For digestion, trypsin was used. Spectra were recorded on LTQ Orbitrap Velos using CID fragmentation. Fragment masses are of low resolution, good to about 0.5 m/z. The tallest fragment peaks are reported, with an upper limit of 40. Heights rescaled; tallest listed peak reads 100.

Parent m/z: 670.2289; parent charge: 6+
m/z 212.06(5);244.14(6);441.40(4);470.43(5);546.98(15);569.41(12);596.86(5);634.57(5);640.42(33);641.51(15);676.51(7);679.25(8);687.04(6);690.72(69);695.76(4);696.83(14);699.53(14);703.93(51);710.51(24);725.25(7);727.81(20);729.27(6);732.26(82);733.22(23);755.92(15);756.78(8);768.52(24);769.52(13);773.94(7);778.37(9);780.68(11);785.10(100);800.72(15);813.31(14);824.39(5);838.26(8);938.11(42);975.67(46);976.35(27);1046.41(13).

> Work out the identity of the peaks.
[(244.14, "y2"), (441.40, "y8++"), (470.43, "y4"), (546.98, "y10++"), (569.41, "y5"), (640.42, "y6"), (641.51, "y6 M+1"), (676.51, "b6"), (729.27, "b19+++"), (768.52, "y7"), (769.52, "y7 M+1"), (838.26, "b14++"), (938.11, "b26+++"), (975.67, "b27+++")]

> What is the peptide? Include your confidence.
HLQLAIRNDEELNKLLGKVTIAQGGVLPNIQAVLLPK
Estimated probability: 99%
Runners-up: none

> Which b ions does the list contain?
b6, b14, b19, b26 and b27.

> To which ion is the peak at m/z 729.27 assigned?
The identity of the m/z 729.27 peak is b19+++: the first 19 residues (HLQLAIRNDEELNKLLGKV), charge 3+.

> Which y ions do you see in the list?
y2, y4, y5, y6, y7, y8 and y10.